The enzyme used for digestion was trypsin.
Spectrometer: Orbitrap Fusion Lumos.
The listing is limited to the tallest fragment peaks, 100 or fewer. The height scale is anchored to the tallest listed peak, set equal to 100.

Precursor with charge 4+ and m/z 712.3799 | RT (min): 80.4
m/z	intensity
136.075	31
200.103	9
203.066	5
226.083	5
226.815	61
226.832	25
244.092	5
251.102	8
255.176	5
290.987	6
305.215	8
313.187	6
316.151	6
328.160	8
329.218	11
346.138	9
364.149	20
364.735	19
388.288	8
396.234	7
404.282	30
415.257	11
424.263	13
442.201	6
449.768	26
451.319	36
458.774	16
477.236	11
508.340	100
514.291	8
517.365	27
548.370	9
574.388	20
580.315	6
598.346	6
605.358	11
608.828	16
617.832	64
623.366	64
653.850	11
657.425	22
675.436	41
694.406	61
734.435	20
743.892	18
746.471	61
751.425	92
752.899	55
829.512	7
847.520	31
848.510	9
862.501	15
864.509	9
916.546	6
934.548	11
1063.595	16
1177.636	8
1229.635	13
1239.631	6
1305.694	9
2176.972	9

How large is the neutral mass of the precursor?
Result 2845.490 Da; calc: (m/z − 1.00728) × 4.

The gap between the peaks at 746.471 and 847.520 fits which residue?
The spacing of 101.049 matches threonine (T), whose residue mass is 101.048.

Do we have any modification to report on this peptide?
Yes, modified as follows: a TMTpro tag on the N-terminus, deamidation on N21 and a TMTpro tag on K23.

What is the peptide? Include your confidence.
(+304.21)-VIGTATSENGAQAISDYLGAN(+0.98)GK(+304.21) (99%)

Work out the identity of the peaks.
451.319 = y1; 508.340 = y2; 623.366 = y3; 694.406 = y4; 751.425 = y5; 864.509 = y6; 514.291 = y7 2+; 1229.635 = y9; 404.282 = b1; 517.365 = b2; 574.388 = b3; 675.436 = b4; 746.471 = b5; 847.520 = b6; 934.548 = b7; 1063.595 = b8; 1177.636 = b9; 1305.694 = b11; 605.358 = y3-H2O; 657.425 = b4-H2O; 829.512 = b6-H2O; 916.546 = b7-H2O; 200.103 = internal AQ; 203.066 = internal SD; 226.083 = internal EN-H2O; 244.092 = internal EN; 313.187 = internal QAI; 316.151 = internal ISD; 328.160 = internal GAQA; 136.075 = imm. Y; 305.215 = whole tag

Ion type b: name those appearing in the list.
b1, b2, b3, b4, b5, b6, b7, b8, b9 and b11.

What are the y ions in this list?
y1, y2, y3, y4, y5, y6, y7 and y9.

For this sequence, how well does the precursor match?
Calculated m/z 712.3811 implies an error of -1.7 ppm.

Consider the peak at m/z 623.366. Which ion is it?
m/z 623.366 is assigned as y3, that is, the last 3 residues (NGK), charge 1+.